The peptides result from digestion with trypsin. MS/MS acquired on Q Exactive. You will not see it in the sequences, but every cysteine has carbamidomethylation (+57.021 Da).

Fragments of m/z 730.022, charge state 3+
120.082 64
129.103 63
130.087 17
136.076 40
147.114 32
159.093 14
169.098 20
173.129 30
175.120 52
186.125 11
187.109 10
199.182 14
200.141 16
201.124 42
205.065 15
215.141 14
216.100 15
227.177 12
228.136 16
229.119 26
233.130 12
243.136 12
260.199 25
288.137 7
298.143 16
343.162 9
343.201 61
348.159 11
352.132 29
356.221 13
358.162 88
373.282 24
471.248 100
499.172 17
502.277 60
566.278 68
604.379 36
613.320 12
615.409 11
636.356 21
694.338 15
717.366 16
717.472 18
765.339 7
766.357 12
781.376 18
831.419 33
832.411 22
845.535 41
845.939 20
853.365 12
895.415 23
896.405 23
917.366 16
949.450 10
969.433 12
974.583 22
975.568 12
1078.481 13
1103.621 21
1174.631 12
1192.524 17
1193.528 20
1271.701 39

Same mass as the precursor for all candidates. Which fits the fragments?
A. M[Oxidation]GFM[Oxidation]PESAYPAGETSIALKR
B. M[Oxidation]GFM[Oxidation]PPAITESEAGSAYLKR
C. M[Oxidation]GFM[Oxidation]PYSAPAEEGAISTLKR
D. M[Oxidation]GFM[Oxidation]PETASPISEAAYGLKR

Result: C, M[Oxidation]GFM[Oxidation]PYSAPAEEGAISTLKR.

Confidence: 99%
Fragment annotation:
120.082  F immonium
136.076  Y immonium
175.120  y1
200.141  y3-NH3²⁺
205.065  b2
288.137  b3-CH4SO
298.143  int PAE
348.159  int PYS
352.132  b3
499.172  b4
604.379  y5
636.356  y12²⁺
717.472  y6
845.535  y8
853.365  b8-CH4SO
917.366  b8
974.583  y9
1103.621  y10
1174.631  y11
1271.701  y12